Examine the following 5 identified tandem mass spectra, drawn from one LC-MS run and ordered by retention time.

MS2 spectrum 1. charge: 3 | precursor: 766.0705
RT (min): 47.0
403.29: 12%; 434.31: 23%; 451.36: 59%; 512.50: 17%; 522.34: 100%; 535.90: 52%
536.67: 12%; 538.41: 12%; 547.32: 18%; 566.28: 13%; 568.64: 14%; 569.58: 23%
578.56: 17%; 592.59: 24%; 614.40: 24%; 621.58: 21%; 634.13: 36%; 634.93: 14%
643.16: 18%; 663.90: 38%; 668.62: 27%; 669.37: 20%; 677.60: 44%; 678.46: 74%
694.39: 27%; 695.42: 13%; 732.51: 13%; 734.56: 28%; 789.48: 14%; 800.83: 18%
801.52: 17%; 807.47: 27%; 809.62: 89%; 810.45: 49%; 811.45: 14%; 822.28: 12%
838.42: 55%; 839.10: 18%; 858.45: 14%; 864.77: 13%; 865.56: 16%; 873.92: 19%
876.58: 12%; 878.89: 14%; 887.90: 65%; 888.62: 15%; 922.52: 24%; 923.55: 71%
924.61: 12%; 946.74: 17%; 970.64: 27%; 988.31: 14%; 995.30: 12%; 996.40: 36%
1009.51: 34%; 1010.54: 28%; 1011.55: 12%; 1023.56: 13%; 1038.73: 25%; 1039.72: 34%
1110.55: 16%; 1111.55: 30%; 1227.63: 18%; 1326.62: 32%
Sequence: [+304.2054]-ELGQGSFGM[+15.9949]VYEGVAK[+304.2054] (confidence 0.99)
Peak annotations:
403.29: 12% unassigned; 434.31: 23% b(1) or y(1)-NH3; 451.36: 59% y(1); 512.50: 17% unassigned; 522.34: 100% y(2); 535.90: 52% unassigned
536.67: 12% unassigned; 538.41: 12% unassigned; 547.32: 18% b(2); 566.28: 13% unassigned; 568.64: 14% unassigned; 569.58: 23% unassigned
578.56: 17% unassigned; 592.59: 24% unassigned; 614.40: 24% b(9) 2+; 621.58: 21% unassigned; 634.13: 36% unassigned; 634.93: 14% unassigned
643.16: 18% unassigned; 663.90: 38% b(10) 2+; 668.62: 27% unassigned; 669.37: 20% unassigned; 677.60: 44% unassigned; 678.46: 74% y(4)
694.39: 27% unassigned; 695.42: 13% unassigned; 732.51: 13% b(4); 734.56: 28% unassigned; 789.48: 14% b(5); 800.83: 18% unassigned
801.52: 17% unassigned; 807.47: 27% y(5); 809.62: 89% unassigned; 810.45: 49% unassigned; 811.45: 14% unassigned; 822.28: 12% unassigned
838.42: 55% b(13) 2+; 839.10: 18% unassigned; 858.45: 14% b(6)-H2O; 864.77: 13% unassigned; 865.56: 16% unassigned; 873.92: 19% unassigned
876.58: 12% b(6); 878.89: 14% b(14)-H2O 2+; 887.90: 65% b(14) 2+; 888.62: 15% unassigned; 922.52: 24% unassigned; 923.55: 71% b(15) 2+
924.61: 12% unassigned; 946.74: 17% unassigned; 970.64: 27% y(6); 988.31: 14% unassigned; 995.30: 12% unassigned; 996.40: 36% unassigned
1009.51: 34% unassigned; 1010.54: 28% unassigned; 1011.55: 12% unassigned; 1023.56: 13% b(7); 1038.73: 25% unassigned; 1039.72: 34% unassigned
1110.55: 16% unassigned; 1111.55: 30% unassigned; 1227.63: 18% b(9); 1326.62: 32% b(10)

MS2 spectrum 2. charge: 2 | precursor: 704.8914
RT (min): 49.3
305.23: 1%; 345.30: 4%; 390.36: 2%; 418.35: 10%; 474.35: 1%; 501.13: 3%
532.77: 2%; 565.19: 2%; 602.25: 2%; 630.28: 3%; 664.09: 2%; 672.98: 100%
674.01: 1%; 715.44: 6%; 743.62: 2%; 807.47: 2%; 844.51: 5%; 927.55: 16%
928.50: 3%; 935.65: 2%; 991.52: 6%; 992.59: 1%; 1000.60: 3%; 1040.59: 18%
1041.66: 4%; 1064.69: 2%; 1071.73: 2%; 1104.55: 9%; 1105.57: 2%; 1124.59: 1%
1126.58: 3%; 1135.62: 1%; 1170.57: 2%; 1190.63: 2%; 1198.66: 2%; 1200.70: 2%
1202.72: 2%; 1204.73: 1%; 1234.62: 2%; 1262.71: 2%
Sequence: [+304.2054]-LM[+15.9949]ELQEAVR (confidence 0.90)
Peak annotations:
305.23: 1% unassigned; 345.30: 4% y(3); 390.36: 2% unassigned; 418.35: 10% b(1); 474.35: 1% unassigned; 501.13: 3% unassigned
532.77: 2% unassigned; 565.19: 2% unassigned; 602.25: 2% y(5); 630.28: 3% unassigned; 664.09: 2% unassigned; 672.98: 100% unassigned
674.01: 1% unassigned; 715.44: 6% y(6); 743.62: 2% unassigned; 807.47: 2% b(4); 844.51: 5% y(7); 927.55: 16% unassigned
928.50: 3% unassigned; 935.65: 2% unassigned; 991.52: 6% y(8); 992.59: 1% y(8) iso1; 1000.60: 3% unassigned; 1040.59: 18% unassigned
1041.66: 4% unassigned; 1064.69: 2% unassigned; 1071.73: 2% unassigned; 1104.55: 9% unassigned; 1105.57: 2% unassigned; 1124.59: 1% unassigned
1126.58: 3% unassigned; 1135.62: 1% b(7); 1170.57: 2% unassigned; 1190.63: 2% unassigned; 1198.66: 2% unassigned; 1200.70: 2% unassigned
1202.72: 2% unassigned; 1204.73: 1% unassigned; 1234.62: 2% unassigned; 1262.71: 2% unassigned

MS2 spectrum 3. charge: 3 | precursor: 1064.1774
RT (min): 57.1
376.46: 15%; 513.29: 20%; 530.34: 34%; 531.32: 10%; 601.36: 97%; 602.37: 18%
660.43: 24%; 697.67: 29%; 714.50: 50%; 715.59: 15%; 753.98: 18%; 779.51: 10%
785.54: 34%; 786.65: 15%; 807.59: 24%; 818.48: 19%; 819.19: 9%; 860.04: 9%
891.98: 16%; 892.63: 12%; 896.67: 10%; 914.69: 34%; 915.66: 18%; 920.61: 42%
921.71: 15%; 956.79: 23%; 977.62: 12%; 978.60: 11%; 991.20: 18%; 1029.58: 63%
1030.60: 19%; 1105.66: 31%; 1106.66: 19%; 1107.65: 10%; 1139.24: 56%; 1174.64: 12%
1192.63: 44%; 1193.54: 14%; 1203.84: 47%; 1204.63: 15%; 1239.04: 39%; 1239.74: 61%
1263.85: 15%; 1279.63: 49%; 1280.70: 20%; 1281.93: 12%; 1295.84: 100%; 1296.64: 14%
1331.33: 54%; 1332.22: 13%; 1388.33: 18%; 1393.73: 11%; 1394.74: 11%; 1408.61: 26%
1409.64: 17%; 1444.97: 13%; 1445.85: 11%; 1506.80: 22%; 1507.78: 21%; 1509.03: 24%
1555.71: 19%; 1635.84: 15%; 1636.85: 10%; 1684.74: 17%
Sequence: [+304.2054]-AHFFLGQC[+57.0215]QLEM[+15.9949]ESYDEAIANLQR (confidence 0.99)
Peak annotations:
376.46: 15% unassigned; 513.29: 20% b(2) or y(4)-NH3; 530.34: 34% y(4); 531.32: 10% y(4) iso1; 601.36: 97% y(5); 602.37: 18% y(5) iso1
660.43: 24% b(3); 697.67: 29% b(9) 2+; 714.50: 50% y(6); 715.59: 15% y(6) iso1; 753.98: 18% b(10) 2+; 779.51: 10% a(4)
785.54: 34% y(7); 786.65: 15% y(7) iso1; 807.59: 24% b(4); 818.48: 19% b(11) 2+; 819.19: 9% unassigned; 860.04: 9% unassigned
891.98: 16% b(12) 2+; 892.63: 12% unassigned; 896.67: 10% unassigned; 914.69: 34% y(8); 915.66: 18% y(8) iso1; 920.61: 42% b(5)
921.71: 15% b(5) iso1; 956.79: 23% b(13) 2+; 977.62: 12% b(6); 978.60: 11% unassigned; 991.20: 18% b(14)-H2O 2+; 1029.58: 63% y(9)
1030.60: 19% y(9) iso1; 1105.66: 31% b(7); 1106.66: 19% b(7) iso1; 1107.65: 10% unassigned; 1139.24: 56% b(16) 2+; 1174.64: 12% y(10)-H2O
1192.63: 44% y(10); 1193.54: 14% y(10) iso1; 1203.84: 47% b(17) 2+; 1204.63: 15% unassigned; 1239.04: 39% b(18) 2+; 1239.74: 61% unassigned
1263.85: 15% unassigned; 1279.63: 49% y(11); 1280.70: 20% y(11) iso1; 1281.93: 12% unassigned; 1295.84: 100% b(19) 2+; 1296.64: 14% unassigned
1331.33: 54% b(20) 2+; 1332.22: 13% unassigned; 1388.33: 18% b(21) 2+; 1393.73: 11% b(9); 1394.74: 11% b(9) iso1; 1408.61: 26% y(12) or y(23) 2+
1409.64: 17% unassigned; 1444.97: 13% b(22) 2+; 1445.85: 11% unassigned; 1506.80: 22% b(10); 1507.78: 21% b(10) iso1; 1509.03: 24% b(23) 2+
1555.71: 19% y(13); 1635.84: 15% b(11); 1636.85: 10% b(11) iso1; 1684.74: 17% y(14)

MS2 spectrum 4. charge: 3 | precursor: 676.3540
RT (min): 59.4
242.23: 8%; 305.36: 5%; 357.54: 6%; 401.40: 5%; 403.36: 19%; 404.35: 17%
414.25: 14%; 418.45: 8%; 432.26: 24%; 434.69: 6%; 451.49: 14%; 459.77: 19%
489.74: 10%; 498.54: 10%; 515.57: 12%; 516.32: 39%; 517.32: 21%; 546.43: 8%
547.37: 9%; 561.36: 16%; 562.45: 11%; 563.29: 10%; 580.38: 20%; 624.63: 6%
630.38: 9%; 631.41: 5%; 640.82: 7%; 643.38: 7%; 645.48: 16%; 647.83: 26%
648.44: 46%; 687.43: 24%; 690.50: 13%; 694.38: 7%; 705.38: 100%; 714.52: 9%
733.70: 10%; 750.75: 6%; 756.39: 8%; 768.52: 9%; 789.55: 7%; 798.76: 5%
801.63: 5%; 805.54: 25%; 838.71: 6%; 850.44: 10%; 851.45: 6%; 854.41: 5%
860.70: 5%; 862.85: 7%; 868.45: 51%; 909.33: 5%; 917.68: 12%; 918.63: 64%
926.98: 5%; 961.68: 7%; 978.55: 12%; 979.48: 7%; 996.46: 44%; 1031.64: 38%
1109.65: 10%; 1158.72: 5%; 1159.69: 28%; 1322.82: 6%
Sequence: [+304.2054]-VIQC[+57.0215]LIQYGSEEQR (confidence 0.99)
Peak annotations:
242.23: 8% unassigned; 305.36: 5% unassigned; 357.54: 6% unassigned; 401.40: 5% unassigned; 403.36: 19% b(4) 2+; 404.35: 17% unassigned
414.25: 14% y(3)-H2O; 418.45: 8% unassigned; 432.26: 24% y(3); 434.69: 6% y(7) 2+; 451.49: 14% unassigned; 459.77: 19% unassigned
489.74: 10% y(8)-H2O 2+; 498.54: 10% unassigned; 515.57: 12% unassigned; 516.32: 39% b(6) 2+; 517.32: 21% unassigned; 546.43: 8% y(9)-H2O 2+
547.37: 9% unassigned; 561.36: 16% y(4); 562.45: 11% unassigned; 563.29: 10% unassigned; 580.38: 20% b(7) 2+; 624.63: 6% unassigned
630.38: 9% y(5)-H2O; 631.41: 5% unassigned; 640.82: 7% unassigned; 643.38: 7% unassigned; 645.48: 16% b(3); 647.83: 26% unassigned
648.44: 46% y(5); 687.43: 24% y(6)-H2O; 690.50: 13% b(9) 2+; 694.38: 7% unassigned; 705.38: 100% y(6); 714.52: 9% unassigned
733.70: 10% unassigned; 750.75: 6% unassigned; 756.39: 8% unassigned; 768.52: 9% unassigned; 789.55: 7% b(11)-H2O 2+; 798.76: 5% b(11) 2+
801.63: 5% unassigned; 805.54: 25% b(4); 838.71: 6% unassigned; 850.44: 10% y(7)-H2O; 851.45: 6% unassigned; 854.41: 5% unassigned
860.70: 5% unassigned; 862.85: 7% unassigned; 868.45: 51% y(7); 909.33: 5% unassigned; 917.68: 12% unassigned; 918.63: 64% b(5)
926.98: 5% b(13) 2+; 961.68: 7% unassigned; 978.55: 12% unassigned; 979.48: 7% unassigned; 996.46: 44% y(8); 1031.64: 38% b(6)
1109.65: 10% y(9); 1158.72: 5% unassigned; 1159.69: 28% b(7); 1322.82: 6% b(8)

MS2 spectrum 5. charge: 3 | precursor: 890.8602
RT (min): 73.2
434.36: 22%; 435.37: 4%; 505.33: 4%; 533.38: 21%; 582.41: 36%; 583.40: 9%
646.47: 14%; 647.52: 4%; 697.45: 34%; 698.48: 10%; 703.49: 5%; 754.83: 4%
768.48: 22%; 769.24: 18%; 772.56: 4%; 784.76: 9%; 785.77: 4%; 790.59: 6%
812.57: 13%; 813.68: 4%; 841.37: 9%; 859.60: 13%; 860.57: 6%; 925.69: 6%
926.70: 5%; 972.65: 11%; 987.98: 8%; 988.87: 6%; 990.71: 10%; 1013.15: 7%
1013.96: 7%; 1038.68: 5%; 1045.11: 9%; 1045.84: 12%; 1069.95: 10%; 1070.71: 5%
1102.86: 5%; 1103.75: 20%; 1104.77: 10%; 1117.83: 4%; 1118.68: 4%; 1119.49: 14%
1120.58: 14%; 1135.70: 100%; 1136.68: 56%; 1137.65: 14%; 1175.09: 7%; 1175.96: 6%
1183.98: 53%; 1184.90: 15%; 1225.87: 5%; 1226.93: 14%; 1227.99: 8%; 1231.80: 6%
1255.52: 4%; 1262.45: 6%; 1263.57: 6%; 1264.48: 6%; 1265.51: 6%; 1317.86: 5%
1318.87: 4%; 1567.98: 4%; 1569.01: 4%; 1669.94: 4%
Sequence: [+304.2054]-EVLGSSLIK[+304.2054]PLLDDFLFR (confidence 0.99)
Peak annotations:
434.36: 22% b(1); 435.37: 4% unassigned; 505.33: 4% a(2); 533.38: 21% b(2); 582.41: 36% y(4); 583.40: 9% y(4) iso1
646.47: 14% b(3); 647.52: 4% b(3) iso1; 697.45: 34% y(5); 698.48: 10% y(5) iso1; 703.49: 5% b(4); 754.83: 4% unassigned
768.48: 22% b(9) 2+; 769.24: 18% unassigned; 772.56: 4% b(5)-H2O; 784.76: 9% y(10) 2+; 785.77: 4% unassigned; 790.59: 6% b(5)
812.57: 13% y(6); 813.68: 4% y(6) iso1; 841.37: 9% y(11) 2+; 859.60: 13% b(6)-H2O; 860.57: 6% b(6)-H2O iso1; 925.69: 6% y(7)
926.70: 5% unassigned; 972.65: 11% b(7)-H2O; 987.98: 8% b(13) 2+; 988.87: 6% unassigned; 990.71: 10% b(7); 1013.15: 7% y(15) 2+
1013.96: 7% unassigned; 1038.68: 5% y(8); 1045.11: 9% b(14) 2+; 1045.84: 12% unassigned; 1069.95: 10% y(16) 2+; 1070.71: 5% unassigned
1102.86: 5% unassigned; 1103.75: 20% b(8); 1104.77: 10% b(8) iso1; 1117.83: 4% unassigned; 1118.68: 4% unassigned; 1119.49: 14% y(17) 2+
1120.58: 14% unassigned; 1135.70: 100% y(9); 1136.68: 56% y(9) iso1; 1137.65: 14% unassigned; 1175.09: 7% unassigned; 1175.96: 6% unassigned
1183.98: 53% unassigned; 1184.90: 15% unassigned; 1225.87: 5% unassigned; 1226.93: 14% unassigned; 1227.99: 8% unassigned; 1231.80: 6% unassigned
1255.52: 4% unassigned; 1262.45: 6% unassigned; 1263.57: 6% unassigned; 1264.48: 6% unassigned; 1265.51: 6% unassigned; 1317.86: 5% unassigned
1318.87: 4% unassigned; 1567.98: 4% y(10); 1569.01: 4% y(10) iso1; 1669.94: 4% unassigned

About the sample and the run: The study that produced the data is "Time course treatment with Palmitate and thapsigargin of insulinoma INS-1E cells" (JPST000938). The sample comes from Rattus rattus. Recorded for this sample: material: INS-1E insulinoma cells; strain: INS-1E. Enzymatic digestion was performed using trypsin. How were the spectra acquired? On LTQ Orbitrap Velos, using CID. MS2 resolution: low (0.5 m/z tolerance).